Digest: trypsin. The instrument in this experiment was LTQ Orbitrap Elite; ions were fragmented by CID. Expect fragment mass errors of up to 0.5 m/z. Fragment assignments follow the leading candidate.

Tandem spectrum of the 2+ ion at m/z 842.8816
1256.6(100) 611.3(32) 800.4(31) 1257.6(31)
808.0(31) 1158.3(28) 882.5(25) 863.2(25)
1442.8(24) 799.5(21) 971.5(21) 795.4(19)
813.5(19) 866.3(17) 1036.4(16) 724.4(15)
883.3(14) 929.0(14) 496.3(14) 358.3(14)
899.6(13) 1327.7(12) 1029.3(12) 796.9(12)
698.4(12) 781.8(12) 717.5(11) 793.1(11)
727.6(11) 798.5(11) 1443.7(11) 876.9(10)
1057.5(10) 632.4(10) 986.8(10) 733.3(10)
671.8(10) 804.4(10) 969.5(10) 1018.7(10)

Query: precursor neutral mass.
Take the m/z, subtract 1.00728, multiply what remains by 2, and you get 1683.749 Da.

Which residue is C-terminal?
R, that is, arginine.

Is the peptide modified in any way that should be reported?
The answer is no.

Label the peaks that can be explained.
b3 (358.3) | y4 (496.3) | y5 (611.3) | y6 (724.4) | y7 (795.4) | y8 (882.5) | y8 isotope (883.3) | b10-NH3 (1057.5) | y11 (1256.6) | y11 isotope (1257.6) | y12 (1327.7) | y13 (1442.8) | y13 isotope (1443.7)

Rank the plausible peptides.
NQDAPNYSAIDFSSR, 99%

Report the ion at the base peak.
Identity of m/z 1256.6: y11 - the last 11 residues (PNYSAIDFSSR), charge 1+.

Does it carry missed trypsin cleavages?
Zero.

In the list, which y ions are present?
y4, y5, y6, y7, y8, y11, y12 and y13.

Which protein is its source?
Vacuolar protein 14 C-terminal Fig4-binding domain-containing protein (CFC21_058387, A0A9R1GMW0, Triticum aestivum), residues 639 to 653; number of other genes with the same peptide: 2.